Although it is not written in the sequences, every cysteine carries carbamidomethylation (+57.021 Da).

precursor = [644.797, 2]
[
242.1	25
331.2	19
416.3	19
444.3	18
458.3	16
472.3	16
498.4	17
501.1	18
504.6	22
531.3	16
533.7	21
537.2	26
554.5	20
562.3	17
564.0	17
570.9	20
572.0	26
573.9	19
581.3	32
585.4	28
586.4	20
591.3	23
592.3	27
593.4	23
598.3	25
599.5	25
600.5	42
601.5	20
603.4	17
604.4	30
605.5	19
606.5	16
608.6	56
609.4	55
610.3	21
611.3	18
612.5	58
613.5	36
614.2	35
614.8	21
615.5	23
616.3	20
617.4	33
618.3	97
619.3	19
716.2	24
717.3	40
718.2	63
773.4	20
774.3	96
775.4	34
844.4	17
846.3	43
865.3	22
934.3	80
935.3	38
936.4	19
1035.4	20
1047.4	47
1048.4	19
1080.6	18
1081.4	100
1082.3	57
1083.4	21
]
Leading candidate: AK[Label:13C(6)15N(2)]FCGVCTDGR[Label:13C(6)15N(4)] 0.99
Modifications: a heavy SILAC label on K2 and a heavy SILAC label on R11 | Bond coverage: 7 of 10 | Observed mass: 1287.579 Da
Peaks accounted for:
[
242.1	25 <y2>
331.2	19 <?>
416.3	19 <?>
444.3	18 <?>
458.3	16 <y4>
472.3	16 <?>
498.4	17 <?>
501.1	18 <?>
504.6	22 <?>
531.3	16 <?>
533.7	21 <?>
537.2	26 <?>
554.5	20 <?>
562.3	17 <?>
564.0	17 <?>
570.9	20 <?>
572.0	26 <?>
573.9	19 <?>
581.3	32 <?>
585.4	28 <?>
586.4	20 <?>
591.3	23 <?>
592.3	27 <?>
593.4	23 <?>
598.3	25 <?>
599.5	25 <?>
600.5	42 <?>
601.5	20 <?>
603.4	17 <?>
604.4	30 <?>
605.5	19 <?>
606.5	16 <?>
608.6	56 <?>
609.4	55 <?>
610.3	21 <?>
611.3	18 <?>
612.5	58 <?>
613.5	36 <?>
614.2	35 <?>
614.8	21 <?>
615.5	23 <?>
616.3	20 <?>
617.4	33 <?>
618.3	97 <y5>
619.3	19 <y5+i>
716.2	24 <?>
717.3	40 <y6>
718.2	63 <?>
773.4	20 <?>
774.3	96 <y7>
775.4	34 <y7+i>
844.4	17 <?>
846.3	43 <?>
865.3	22 <?>
934.3	80 <y8>
935.3	38 <y8+i>
936.4	19 <?>
1035.4	20 <?>
1047.4	47 <b9>
1048.4	19 <b9+i>
1080.6	18 <?>
1081.4	100 <y9>
1082.3	57 <y9+i>
1083.4	21 <?>
]

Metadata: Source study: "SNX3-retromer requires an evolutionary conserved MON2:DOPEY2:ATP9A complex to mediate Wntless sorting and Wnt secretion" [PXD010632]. The analysed material came from Homo sapiens. Sample conditions: strain: RPE-1; material: cell lysate; extract: GFP nanotrap immunoprecipitation; silac channels: GFP (light), GFP-SNX3 (medium), GFP-SNX12 (heavy). The protease here was trypsin. Instrument: LTQ Orbitrap Velos; fragmentation: CID. MS2 resolution: low (0.5 m/z tolerance).